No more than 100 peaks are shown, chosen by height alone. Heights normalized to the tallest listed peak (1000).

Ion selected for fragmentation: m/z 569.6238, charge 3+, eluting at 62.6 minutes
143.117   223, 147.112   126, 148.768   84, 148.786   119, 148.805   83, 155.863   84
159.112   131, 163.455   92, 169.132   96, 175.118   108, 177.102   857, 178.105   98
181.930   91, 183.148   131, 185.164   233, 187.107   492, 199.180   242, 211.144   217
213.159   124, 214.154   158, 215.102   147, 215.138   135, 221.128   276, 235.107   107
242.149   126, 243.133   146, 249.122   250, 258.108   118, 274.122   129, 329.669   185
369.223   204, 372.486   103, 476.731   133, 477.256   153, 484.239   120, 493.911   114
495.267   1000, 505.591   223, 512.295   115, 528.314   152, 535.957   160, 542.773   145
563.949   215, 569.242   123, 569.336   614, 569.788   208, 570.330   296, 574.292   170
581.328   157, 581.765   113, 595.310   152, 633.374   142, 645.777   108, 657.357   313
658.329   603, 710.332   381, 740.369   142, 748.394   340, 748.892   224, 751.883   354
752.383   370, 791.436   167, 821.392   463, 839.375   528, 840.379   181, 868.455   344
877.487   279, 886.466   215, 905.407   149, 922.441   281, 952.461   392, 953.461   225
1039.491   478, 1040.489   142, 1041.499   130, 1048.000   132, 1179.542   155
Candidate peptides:
  (+57.02)-FPLIEQTYYPNHK: fairly high, 90%
Mods: carbamidomethylation on the N-terminus
Error: +1.9 ppm
Intensity explained: 36%
Backbone bonds with an ion: 8 of 12
Taxon: Homo sapiens
Order not fixed by the main ion series: P2-I4, P10-H12
Ions assigned:
147.112,y1
177.102,a1
178.105,a1 13C
329.669,y5²⁺
477.256,y4-H2O
495.267,y4
528.314,b4
563.949,precursor-NH3³⁺
581.328,int PLIEQ
581.765,y9-NH3²⁺
657.357,b5
658.329,y5
751.883,y12²⁺
752.383,y12²⁺ 13C
821.392,y6
868.455,b7-H2O
886.466,b7
905.407,y7-NH3
922.441,y7
1179.542,y9

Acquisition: The sample comes from Homo sapiens. Digestion was done with trypsin. For these measurements the instrument was Orbitrap Fusion Lumos and fragmentation was done by HCD.